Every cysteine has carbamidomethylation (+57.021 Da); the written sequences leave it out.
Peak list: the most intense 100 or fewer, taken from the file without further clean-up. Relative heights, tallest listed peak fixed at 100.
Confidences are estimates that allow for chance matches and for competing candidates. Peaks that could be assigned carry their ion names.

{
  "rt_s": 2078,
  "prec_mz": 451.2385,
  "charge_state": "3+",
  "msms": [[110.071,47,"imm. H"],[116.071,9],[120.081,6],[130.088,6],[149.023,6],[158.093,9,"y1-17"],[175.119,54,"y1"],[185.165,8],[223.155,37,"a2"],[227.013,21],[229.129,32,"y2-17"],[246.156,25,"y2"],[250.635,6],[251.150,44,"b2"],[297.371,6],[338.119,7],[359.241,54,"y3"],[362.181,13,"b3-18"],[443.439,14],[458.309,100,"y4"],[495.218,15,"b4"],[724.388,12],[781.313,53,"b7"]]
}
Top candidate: HLEDNGDIVIAR
Reliability: 99%
Theoretical neutral mass: 1350.6892 Da; Precursor error: +3.3 ppm; Matched intensity: 83%; Measured neutral mass: 1350.694 Da; Residues whose order the peaks leave open: H1-L2, E3-D4, N5-D7

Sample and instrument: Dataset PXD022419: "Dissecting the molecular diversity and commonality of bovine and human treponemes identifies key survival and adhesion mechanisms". Recorded for this sample: material: cell pellet. Digestion protease: trypsin. Mass spectrometer: Q Exactive.